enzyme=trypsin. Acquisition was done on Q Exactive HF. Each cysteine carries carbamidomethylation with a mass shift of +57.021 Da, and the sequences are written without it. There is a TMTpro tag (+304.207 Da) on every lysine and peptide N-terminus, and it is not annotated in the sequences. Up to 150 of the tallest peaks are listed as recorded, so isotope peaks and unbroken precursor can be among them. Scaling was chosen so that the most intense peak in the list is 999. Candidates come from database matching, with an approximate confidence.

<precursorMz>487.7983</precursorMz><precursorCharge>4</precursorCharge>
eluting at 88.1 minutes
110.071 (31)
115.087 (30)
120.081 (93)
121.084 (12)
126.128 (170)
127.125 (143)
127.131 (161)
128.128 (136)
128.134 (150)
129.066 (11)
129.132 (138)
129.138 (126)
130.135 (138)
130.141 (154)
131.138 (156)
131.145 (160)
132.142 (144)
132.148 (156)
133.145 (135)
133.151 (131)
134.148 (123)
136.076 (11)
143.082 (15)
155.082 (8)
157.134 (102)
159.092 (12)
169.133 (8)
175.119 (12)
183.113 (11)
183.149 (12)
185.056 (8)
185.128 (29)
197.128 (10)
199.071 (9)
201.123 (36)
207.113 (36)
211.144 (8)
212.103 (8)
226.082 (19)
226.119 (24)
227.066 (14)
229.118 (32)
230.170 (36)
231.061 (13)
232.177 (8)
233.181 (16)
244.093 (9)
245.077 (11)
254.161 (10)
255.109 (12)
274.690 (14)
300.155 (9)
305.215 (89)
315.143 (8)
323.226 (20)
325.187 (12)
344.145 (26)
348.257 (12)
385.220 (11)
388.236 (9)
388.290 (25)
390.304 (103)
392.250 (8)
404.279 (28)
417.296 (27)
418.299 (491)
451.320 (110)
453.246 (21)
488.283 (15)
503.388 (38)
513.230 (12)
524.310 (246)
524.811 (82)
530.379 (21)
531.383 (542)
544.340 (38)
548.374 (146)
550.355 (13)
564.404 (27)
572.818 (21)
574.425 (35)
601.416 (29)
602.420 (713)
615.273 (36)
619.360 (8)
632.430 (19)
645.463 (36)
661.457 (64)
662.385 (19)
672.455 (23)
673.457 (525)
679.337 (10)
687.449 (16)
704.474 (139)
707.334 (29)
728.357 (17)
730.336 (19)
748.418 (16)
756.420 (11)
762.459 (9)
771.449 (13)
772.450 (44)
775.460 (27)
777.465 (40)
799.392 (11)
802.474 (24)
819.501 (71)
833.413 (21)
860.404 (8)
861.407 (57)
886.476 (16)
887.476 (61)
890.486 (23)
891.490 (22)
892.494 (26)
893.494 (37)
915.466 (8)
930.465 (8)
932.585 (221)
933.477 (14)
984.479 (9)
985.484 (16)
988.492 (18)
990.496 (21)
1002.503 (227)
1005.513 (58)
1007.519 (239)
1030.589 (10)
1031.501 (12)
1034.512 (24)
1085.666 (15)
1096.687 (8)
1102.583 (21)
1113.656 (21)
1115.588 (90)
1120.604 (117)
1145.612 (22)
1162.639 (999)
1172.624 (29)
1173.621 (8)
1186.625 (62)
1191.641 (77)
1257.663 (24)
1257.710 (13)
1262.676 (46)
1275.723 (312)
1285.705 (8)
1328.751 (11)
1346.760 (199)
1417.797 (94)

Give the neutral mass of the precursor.
M = (m/z − 1.00728) × 4 = 1947.164 Da.

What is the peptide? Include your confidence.
#1 LLAAIDDIDRPK [confident]

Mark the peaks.
115.087 [internal-AA-CO]; 126.128 [reporter]; 127.125 [reporter]; 127.131 [reporter]; 128.128 [reporter]; 128.134 [reporter]; 129.132 [reporter]; 129.138 [reporter]; 130.135 [reporter]; 130.141 [reporter]; 131.138 [reporter]; 131.145 [reporter]; 132.142 [reporter]; 132.148 [reporter]; 133.145 [reporter]; 133.151 [reporter]; 134.148 [reporter]; 143.082 [internal-AA]; 157.134 [internal-LA-CO]; 185.128 [internal-LA]; 201.123 [internal-ID-CO]; 229.118 [internal-ID]; 231.061 [internal-DD]; 254.161 [internal-RP]; 274.690 [y2 2+]; 300.155 [internal-AID]; 305.215 [cleaved tag]; 344.145 [internal-IDD]; 385.220 [internal-IDR]; 390.304 [a1]; 418.299 [b1]; 451.320 [y1]; 503.388 [a2]; 524.310 [y6 2+]; 524.811 [y6 2+ M+1]; 531.383 [b2]; 548.374 [y2]; 572.818 [y7-H2O 2+]; 574.425 [a3]; 602.420 [b3]; 645.463 [a4]; 673.457 [b4]; 687.449 [y3-NH3]; 704.474 [y3]; 802.474 [y4-NH3]; 819.501 [y4]; 932.585 [y5]; 1030.589 [y6-NH3]; 1145.612 [y7-NH3]; 1162.639 [y7]; 1257.710 [y8-H2O]; 1275.723 [y8]; 1328.751 [y9-H2O]; 1346.760 [y9]; 1417.797 [y10]

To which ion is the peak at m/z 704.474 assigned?
At m/z 704.474: y3, corresponding to the last 3 residues (RPK), charge 1+.